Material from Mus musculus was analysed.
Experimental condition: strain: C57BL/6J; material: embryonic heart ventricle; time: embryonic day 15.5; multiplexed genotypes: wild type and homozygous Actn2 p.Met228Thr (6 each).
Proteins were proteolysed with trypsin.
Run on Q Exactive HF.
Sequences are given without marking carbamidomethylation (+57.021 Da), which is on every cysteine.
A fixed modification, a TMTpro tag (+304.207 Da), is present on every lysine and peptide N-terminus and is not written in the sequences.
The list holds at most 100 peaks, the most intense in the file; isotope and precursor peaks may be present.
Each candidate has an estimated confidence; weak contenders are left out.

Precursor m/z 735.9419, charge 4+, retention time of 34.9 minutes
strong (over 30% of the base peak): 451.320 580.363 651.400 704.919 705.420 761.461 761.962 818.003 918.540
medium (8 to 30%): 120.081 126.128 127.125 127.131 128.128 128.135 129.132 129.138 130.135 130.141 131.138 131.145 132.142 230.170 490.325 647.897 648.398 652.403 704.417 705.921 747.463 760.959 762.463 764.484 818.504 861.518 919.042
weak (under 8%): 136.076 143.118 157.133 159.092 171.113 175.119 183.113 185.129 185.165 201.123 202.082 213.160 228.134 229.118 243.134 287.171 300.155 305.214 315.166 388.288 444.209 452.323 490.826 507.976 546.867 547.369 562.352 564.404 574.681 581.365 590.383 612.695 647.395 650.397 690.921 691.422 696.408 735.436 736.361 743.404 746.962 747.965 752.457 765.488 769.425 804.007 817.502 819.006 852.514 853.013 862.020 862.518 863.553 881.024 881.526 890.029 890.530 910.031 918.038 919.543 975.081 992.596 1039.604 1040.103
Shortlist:
1. KLELSDNIISGGLEVLAEK 99%
PTMs: only the fixed ones; Chemical formula: C113[13C]21H229N25[15N]6O40; Precursor error: +0.7 ppm; Share of listed intensity explained: 89%; Bonds covered: 16 of 18; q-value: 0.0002; Protein's organism: Mus musculus; Precursor neutral mass: 2939.738 Da; Residues whose order the peaks leave open: K1-E3
Peak labels: 451.320 -> y(1) | 580.363 -> y(2) | 651.400 -> y(3) | 764.484 -> y(4) | 863.553 -> y(5) | 992.596 -> y(6) | 490.325 -> b(3)^2 | 546.867 -> b(4)^2 | 590.383 -> b(5)^2 | 647.897 -> b(6)^2 | 704.919 -> b(7)^2 | 761.461 -> b(8)^2 | 818.003 -> b(9)^2 | 861.518 -> b(10)^2 | 890.029 -> b(11)^2 | 918.540 -> b(12)^2 | 975.081 -> b(13)^2 | 1039.604 -> b(14)^2 | 562.352 -> y(2)-H2O | 747.463 -> y(4)-NH3 | 696.408 -> b(7)-NH3^2 | 752.457 -> b(8)-H2O^2 | 852.514 -> b(10)-H2O^2 | 881.024 -> b(11)-H2O^2 | 910.031 -> b(12)-NH3^2 | 143.118 -> internal-GL-CO | 157.133 -> internal-LA-CO | 171.113 -> internal-GL | 183.113 -> internal-LS-H2O | 185.129 -> internal-LA | 185.165 -> internal-VL-CO | 201.123 -> internal-LS | 202.082 -> internal-SGG | 213.160 -> internal-VL | 228.134 -> internal-NI | 229.118 -> internal-EV | 243.134 -> internal-LE | 300.155 -> internal-GLE | 315.166 -> internal-ISGG | 305.214 -> intact tag | 126.128 -> reporter | 127.125 -> reporter | 127.131 -> reporter | 128.128 -> reporter | 128.135 -> reporter | 129.132 -> reporter | 129.138 -> reporter | 130.135 -> reporter | 130.141 -> reporter | 131.138 -> reporter | 131.145 -> reporter | 132.142 -> reporter | 452.323 -> y(1) iso1 | 490.826 -> b(3)^2 iso1 | 547.369 -> b(4)^2 iso1 | 581.365 -> y(2) iso1 | 648.398 -> b(6)^2 iso1 | 652.403 -> y(3) iso1 | 705.420 -> b(7)^2 iso1 | 705.921 -> b(7)^2 iso2 | 761.962 -> b(8)^2 iso1 | 762.463 -> b(8)^2 iso2 | 765.488 -> y(4) iso1 | 818.504 -> b(9)^2 iso1 | 819.006 -> b(9)^2 iso2 | 853.013 -> b(10)-H2O^2 iso1 | 862.020 -> b(10)^2 iso1 | 862.518 -> b(10)^2 iso2 | 881.526 -> b(11)-H2O^2 iso1 | 890.530 -> b(11)^2 iso1 | 919.042 -> b(12)^2 iso1 | 919.543 -> b(12)^2 iso2 | 1040.103 -> b(14)^2 iso1